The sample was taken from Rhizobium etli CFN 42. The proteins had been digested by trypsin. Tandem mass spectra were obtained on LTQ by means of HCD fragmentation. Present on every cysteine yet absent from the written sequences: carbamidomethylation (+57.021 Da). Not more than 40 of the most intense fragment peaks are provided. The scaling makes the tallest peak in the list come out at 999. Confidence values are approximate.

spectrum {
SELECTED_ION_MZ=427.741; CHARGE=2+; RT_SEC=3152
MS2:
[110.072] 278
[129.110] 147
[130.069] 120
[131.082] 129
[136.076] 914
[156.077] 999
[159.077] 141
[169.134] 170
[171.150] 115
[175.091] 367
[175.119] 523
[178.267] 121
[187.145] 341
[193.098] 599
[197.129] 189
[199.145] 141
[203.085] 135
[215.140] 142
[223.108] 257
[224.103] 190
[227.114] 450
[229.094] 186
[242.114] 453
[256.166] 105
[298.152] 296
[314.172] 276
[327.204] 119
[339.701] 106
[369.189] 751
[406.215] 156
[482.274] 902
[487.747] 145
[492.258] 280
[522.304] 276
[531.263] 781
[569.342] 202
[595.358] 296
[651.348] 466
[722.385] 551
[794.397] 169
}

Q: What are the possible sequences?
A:
#1 ASTLIAAAH, high, 99%

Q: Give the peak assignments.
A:
| m/z | ion |
|---|---|
| 110.072 | H immonium |
| 131.082 | a2 |
| 156.077 | y1 |
| 159.077 | b2 |
| 227.114 | y2 |
| 242.114 | b3-H2O |
| 256.166 | IAA internal |
| 298.152 | y3 |
| 327.204 | IAAA internal |
| 339.701 | y7-H2O²⁺ |
| 369.189 | y4 |
| 482.274 | y5 |
| 595.358 | y6 |